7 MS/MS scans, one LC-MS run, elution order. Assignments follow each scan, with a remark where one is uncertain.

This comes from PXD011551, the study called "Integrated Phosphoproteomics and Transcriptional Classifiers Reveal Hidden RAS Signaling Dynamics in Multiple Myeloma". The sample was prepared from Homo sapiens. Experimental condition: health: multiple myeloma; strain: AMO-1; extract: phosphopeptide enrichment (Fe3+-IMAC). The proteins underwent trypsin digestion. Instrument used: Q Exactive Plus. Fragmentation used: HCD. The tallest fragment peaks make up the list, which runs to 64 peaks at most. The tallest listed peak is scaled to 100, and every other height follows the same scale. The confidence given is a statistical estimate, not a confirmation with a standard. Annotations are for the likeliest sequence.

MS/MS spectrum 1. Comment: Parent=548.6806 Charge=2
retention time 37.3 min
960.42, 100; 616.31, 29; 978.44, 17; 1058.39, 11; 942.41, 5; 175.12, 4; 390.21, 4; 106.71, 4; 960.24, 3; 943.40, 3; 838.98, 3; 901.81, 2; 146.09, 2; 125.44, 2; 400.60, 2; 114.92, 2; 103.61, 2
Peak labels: no assignments
First choice: unidentified

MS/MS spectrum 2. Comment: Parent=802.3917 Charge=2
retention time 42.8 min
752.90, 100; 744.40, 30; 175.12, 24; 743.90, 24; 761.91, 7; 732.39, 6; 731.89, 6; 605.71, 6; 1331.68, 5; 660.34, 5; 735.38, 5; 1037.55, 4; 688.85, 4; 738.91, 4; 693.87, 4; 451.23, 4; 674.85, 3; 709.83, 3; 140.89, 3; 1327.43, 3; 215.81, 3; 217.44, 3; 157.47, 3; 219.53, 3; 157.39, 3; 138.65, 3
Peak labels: no assignments
First choice: unidentified

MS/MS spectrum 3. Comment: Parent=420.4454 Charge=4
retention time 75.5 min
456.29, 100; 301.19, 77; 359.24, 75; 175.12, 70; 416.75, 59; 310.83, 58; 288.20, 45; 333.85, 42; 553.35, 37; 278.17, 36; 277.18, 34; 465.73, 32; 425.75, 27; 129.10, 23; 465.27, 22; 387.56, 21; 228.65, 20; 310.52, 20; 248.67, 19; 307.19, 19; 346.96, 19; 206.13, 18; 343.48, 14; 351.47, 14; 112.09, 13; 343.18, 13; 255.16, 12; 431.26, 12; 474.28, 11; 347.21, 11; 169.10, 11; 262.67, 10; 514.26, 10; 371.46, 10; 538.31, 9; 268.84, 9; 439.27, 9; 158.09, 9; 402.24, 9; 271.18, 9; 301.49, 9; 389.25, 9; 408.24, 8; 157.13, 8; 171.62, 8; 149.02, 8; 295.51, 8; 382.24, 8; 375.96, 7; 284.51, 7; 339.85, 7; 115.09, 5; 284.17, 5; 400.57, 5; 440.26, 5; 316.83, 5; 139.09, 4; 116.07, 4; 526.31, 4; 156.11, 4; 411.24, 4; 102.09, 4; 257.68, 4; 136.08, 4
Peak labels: no assignments
First choice: not identified

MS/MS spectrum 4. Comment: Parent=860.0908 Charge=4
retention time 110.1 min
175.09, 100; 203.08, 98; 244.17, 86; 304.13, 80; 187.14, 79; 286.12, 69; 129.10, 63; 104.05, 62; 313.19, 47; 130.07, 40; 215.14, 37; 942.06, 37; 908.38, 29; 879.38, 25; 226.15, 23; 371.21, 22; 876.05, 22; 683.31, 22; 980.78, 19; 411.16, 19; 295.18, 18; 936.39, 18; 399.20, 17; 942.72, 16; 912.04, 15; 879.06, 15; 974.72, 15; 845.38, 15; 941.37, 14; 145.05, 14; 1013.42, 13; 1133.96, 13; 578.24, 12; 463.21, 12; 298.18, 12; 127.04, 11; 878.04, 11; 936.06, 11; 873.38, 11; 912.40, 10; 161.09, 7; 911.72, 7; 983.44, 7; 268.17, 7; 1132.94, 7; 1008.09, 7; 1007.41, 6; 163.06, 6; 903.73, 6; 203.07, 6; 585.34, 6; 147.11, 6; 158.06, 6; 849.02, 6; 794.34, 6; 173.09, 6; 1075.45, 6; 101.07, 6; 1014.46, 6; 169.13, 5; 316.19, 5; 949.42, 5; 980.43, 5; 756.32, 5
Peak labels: no assignments
First choice: unknown

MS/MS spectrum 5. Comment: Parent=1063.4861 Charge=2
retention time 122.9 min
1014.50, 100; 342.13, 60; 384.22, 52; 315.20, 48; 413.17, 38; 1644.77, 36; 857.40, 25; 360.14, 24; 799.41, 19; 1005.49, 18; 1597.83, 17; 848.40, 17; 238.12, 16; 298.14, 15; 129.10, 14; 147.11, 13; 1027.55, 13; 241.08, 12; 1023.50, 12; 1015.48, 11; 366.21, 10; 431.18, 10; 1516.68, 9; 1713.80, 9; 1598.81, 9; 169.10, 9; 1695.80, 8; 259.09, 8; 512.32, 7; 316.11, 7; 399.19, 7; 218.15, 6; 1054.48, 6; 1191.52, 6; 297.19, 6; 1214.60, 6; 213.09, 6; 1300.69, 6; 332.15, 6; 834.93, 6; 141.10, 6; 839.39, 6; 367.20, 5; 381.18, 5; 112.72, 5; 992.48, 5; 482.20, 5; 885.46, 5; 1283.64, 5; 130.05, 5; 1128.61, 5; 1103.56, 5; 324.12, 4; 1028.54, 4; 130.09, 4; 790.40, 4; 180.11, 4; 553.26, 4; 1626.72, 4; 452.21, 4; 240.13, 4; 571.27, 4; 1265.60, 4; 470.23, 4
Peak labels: 141.10 -> a2, 169.10 -> b2, 238.12 -> b3-H2O, 366.21 -> b4-H2O, 367.20 -> b4-NH3, 384.22 -> b4, 1005.49 -> y10, 1054.48 -> prec-NH3++, 1191.52 -> b11
First choice: PASKT[Phospho]GYSFTATSTTSQGPR at M+1 (0.15) or [Gln->pyro-Glu]-QEEDFLLPETTVMKS[Phospho]PAK (0.05) or [Gln->pyro-Glu]-QEEDFLLPETTVMKS[Phospho]APK (0.05) or something unlisted (0.75)

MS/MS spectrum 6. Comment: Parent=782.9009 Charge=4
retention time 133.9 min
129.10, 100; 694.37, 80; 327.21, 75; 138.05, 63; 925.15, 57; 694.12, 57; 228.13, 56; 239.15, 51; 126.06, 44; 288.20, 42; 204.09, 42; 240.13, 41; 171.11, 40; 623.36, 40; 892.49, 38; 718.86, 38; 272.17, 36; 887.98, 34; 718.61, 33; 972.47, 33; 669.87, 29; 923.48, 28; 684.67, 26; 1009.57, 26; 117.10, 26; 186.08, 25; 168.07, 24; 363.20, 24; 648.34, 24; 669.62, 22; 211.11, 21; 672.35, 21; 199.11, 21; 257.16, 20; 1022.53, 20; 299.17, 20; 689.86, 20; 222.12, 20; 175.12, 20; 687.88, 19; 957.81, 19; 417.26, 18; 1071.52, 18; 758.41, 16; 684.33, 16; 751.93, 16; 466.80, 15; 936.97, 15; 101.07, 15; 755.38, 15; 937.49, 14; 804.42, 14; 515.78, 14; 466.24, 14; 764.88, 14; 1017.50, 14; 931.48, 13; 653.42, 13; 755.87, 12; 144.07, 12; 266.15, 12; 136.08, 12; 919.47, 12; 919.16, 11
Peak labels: no assignments
First choice: unassigned

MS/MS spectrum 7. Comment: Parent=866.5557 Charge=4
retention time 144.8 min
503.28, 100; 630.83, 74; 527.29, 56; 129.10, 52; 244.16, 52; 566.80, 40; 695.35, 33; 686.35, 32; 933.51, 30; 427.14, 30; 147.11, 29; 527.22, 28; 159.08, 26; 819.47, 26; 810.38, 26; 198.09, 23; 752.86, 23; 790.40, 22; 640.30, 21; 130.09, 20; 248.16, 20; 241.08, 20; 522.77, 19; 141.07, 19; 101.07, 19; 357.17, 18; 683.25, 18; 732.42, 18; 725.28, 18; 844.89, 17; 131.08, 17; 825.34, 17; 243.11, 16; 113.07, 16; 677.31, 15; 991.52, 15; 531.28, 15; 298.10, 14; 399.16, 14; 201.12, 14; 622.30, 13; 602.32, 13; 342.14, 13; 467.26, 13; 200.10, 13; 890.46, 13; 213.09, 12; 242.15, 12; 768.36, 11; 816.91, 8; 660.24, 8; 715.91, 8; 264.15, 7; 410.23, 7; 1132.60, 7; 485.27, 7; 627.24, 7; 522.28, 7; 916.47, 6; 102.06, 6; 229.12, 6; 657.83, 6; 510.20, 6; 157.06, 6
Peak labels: no assignments
First choice: no reliable match